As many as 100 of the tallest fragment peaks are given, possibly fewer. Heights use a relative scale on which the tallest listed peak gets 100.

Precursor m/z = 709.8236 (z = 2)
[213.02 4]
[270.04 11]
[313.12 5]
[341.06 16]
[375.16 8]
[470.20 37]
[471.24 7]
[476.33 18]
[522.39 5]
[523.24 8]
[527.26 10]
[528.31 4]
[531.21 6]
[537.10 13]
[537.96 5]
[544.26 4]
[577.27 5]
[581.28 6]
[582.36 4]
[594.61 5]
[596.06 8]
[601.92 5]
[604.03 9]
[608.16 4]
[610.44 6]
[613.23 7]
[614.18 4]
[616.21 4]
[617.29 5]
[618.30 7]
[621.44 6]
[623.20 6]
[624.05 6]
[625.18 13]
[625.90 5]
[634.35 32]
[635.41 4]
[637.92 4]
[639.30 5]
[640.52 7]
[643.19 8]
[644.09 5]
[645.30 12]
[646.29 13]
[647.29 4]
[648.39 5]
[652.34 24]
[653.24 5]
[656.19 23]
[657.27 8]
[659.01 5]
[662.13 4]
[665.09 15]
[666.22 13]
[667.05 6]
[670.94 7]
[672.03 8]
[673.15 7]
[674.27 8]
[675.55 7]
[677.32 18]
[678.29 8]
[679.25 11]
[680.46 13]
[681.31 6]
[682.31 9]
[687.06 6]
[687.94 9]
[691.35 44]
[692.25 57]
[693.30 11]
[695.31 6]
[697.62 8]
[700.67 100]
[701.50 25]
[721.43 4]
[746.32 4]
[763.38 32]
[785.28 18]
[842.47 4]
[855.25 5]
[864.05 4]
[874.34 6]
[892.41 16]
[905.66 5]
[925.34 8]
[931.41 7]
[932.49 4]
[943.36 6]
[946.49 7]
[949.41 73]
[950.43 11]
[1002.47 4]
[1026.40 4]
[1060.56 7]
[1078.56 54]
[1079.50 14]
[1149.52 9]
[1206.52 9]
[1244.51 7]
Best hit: DPGAEGEEGTTTVR
Confidence: confident, 99%
Other contenders: none in contention
Mods: none
Precursor error: +0.4 ppm
Matched intensity: 53%
Bond coverage: 12 of 13
Peptide ends: one end was not made by the enzyme
Order taken from the database: T12-V13
Ions assigned: 213.02 -> b2, 270.04 -> b3, 313.12 -> a4, 341.06 -> b4, 375.16 -> y3, 470.20 -> b5, 471.24 -> b5 isotope, 476.33 -> y4, 527.26 -> b6, 528.31 -> b6 isotope, 577.27 -> y5, 604.03 -> y12^2+, 617.29 -> y6-17, 634.35 -> y6, 635.41 -> y6 isotope, 652.34 -> y13^2+, 656.19 -> b7, 657.27 -> b7 isotope, 700.67 -> parent-18^2+, 746.32 -> y7-17, 763.38 -> y7, 785.28 -> b8, 874.34 -> y8-18, 892.41 -> y8, 925.34 -> b10-18, 931.41 -> y9-18, 943.36 -> b10, 949.41 -> y9, 950.43 -> y9 isotope, 1026.40 -> b11-18, 1060.56 -> y10-18, 1078.56 -> y10, 1079.50 -> y10 isotope, 1149.52 -> y11, 1206.52 -> y12, 1244.51 -> b13

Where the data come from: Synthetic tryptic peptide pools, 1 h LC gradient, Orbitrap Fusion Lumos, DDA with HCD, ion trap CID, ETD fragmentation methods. Experimental condition: run type: standard; material: synthetic tryptic peptide pool. Precursor fragmentation: CID. Fragments were measured at unit resolution, so match them within 0.5 m/z. The sample consists of synthetic peptides.